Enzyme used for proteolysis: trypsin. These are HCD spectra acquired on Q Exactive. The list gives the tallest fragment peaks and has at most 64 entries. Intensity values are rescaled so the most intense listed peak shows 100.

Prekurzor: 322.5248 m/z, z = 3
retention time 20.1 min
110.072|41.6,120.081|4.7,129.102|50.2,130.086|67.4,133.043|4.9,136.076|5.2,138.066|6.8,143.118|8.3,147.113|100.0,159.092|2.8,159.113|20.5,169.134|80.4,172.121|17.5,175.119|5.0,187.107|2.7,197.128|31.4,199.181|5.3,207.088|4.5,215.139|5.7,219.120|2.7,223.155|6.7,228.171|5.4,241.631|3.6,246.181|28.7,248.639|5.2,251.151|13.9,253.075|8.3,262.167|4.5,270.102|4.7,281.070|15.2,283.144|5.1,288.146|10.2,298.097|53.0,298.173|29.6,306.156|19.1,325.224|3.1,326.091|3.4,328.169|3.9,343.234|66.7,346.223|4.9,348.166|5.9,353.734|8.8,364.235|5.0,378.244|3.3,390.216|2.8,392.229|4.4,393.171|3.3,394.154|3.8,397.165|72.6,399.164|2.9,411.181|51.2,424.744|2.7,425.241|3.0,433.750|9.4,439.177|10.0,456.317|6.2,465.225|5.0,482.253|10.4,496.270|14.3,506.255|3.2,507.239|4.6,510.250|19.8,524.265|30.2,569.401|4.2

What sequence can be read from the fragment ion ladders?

The precursor at m/z 322.5248 with charge 3+ has a neutral mass of 964.553 Da.

y ladder (C-terminus first), start = water + proton (19.018):
y1 147.113: +128.095 = K
y2 246.181: +99.068 = V
y3 343.234: +97.053 = P
y4 456.317: +113.083 = L/I
y5 569.401: +113.084 = L/I
Last y ion to MH+: 396.16 = residues not identified by this step

b series, read from the N-terminus, beginning at a proton (1.007):
b(n) 397.165: +396.158 = residues not identified by this step
b(n) 510.250: +113.085 = L/I

Result: <gap 396.158>LLPVK, incomplete where a mass is shown. L stands for leucine or isoleucine, which have the same mass.

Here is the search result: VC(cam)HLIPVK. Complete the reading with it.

VC(cam)H accounts for the 396.158 gap (calc. 396.158).
Total: 964.553 Da calculated, 964.553 Da from the precursor.

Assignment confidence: firm, 99%
Matched peaks:
110.07	H immonium
129.10	y1-H2O
130.09	y1-NH3
133.04	C(cam) immonium
147.11	y1
169.13	int. PV-CO
172.12	y3++
197.13	int. PV
223.16	int. HL-CO
228.17	y2-H2O
246.18	y2
251.15	int. HL
270.10	int. C(cam)H-CO
298.10	int. C(cam)H
325.22	y3-H2O
343.23	y3
353.73	y6++
364.24	int. HLI
397.17	b3
411.18	int. C(cam)HL
433.75	y7++
456.32	y4
482.25	a4
510.25	b4
524.27	int. C(cam)HLI
569.40	y5